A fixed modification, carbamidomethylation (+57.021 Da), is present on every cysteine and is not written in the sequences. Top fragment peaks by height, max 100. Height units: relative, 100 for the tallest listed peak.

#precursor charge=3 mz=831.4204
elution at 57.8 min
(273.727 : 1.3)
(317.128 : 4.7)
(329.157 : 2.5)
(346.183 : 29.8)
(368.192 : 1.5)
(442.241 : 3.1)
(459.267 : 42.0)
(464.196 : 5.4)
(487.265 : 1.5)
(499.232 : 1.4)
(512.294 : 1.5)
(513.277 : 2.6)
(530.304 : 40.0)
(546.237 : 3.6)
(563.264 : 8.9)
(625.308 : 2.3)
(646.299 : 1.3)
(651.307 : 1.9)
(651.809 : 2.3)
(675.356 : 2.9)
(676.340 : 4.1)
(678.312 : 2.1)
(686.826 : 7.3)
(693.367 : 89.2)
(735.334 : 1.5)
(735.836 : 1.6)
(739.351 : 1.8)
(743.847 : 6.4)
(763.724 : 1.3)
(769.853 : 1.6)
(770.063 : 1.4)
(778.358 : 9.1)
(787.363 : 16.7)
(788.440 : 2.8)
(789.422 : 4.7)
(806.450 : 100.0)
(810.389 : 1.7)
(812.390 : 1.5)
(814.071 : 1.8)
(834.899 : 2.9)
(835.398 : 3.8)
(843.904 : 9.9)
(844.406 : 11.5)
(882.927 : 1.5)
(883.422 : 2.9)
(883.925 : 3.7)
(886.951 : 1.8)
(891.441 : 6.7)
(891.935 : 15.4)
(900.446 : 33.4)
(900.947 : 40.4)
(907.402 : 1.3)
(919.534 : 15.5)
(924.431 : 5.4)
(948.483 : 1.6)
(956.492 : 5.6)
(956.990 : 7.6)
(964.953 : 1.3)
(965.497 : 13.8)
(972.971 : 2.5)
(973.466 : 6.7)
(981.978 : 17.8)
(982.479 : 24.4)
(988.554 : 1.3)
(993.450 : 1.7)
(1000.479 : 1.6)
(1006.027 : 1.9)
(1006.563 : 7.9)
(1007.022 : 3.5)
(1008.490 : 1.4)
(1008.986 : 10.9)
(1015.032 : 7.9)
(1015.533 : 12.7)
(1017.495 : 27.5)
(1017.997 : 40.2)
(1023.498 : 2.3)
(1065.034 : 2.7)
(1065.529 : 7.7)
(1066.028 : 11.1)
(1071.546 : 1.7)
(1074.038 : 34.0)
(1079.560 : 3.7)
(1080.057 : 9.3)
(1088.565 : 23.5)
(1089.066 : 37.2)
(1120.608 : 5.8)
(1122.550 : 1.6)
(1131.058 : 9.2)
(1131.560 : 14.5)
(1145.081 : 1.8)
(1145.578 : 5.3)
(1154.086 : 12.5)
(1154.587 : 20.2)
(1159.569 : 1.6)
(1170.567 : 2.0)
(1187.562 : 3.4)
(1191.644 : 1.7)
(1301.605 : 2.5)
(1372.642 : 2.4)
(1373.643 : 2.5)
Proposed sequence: NAMFVPHYNLNANSIIYALNGR
Est. probability: 0.99
Modifications: none | Elemental formula: C112H170N32O31S | Monoisotopic mass: 2491.2430 Da | Precursor error: -1.5 ppm | Matched intensity: 94% | Cleavages seen: 16 of 21 | Stretches of unproven order: N1-A2, P6-L10
Peak labels:
mz,ion
806.45,y7
693.37,y6
459.27,y4
900.95,b16^2 M+1
1018.00,b18^2 M+1
530.30,y5
1089.07,y19^2 M+1
1074.04,b19^2
900.45,b16^2
346.18,y3
1017.50,b18^2
982.48,b17^2 M+1
1088.57,y19^2
1154.59,y20^2 M+1
981.98,b17^2
787.36,b14^2
919.53,y8
891.94,b16-17^2
1131.56,b20^2 M+1
965.50,y17^2
1015.53,y18^2 M+1
1154.09,y20^2
844.41,b15^2 M+1
1066.03,b19-17^2 M+1
1008.99,b18-17^2
843.90,b15^2
1080.06,y19-17^2
1131.06,b20^2
778.36,b14-18^2
563.26,b5
1006.56,y9
1015.03,y18^2
1065.53,b19-17^2
956.99,y17-17^2
686.83,b12^2
891.44,b16-18^2
973.47,b17-17^2
743.85,b13^2
1120.61,y10
956.49,y17-18^2
464.20,b4
1145.58,y20-17^2
789.42,y7-17
317.13,b3
676.34,y6-17
835.40,b15-17^2
1079.56,y19-18^2
546.24,b5-17
1187.56,b10
442.24,y4-17
834.90,b15-18^2
1065.03,b19-18^2
513.28,y5-17
329.16,y3-17
1301.61,b11
972.97,b17-18^2
1373.64,b12 M+1
1372.64,b12
625.31,internal PHYNL
651.81,b11^2 M+1
678.31,b12-17^2
651.31,b11^2
1006.03,y18-18^2
1145.08,y20-18^2
739.35,internal PHYNLN
1191.64,y11
1122.55,b20-17^2
735.84,b13-17^2 M+1
1159.57,b21^2
735.33,b13-17^2
1008.49,b18-18^2
988.55,y9-18

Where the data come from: The peptides come from proteins digested with trypsin. Measured on LTQ Orbitrap (CID).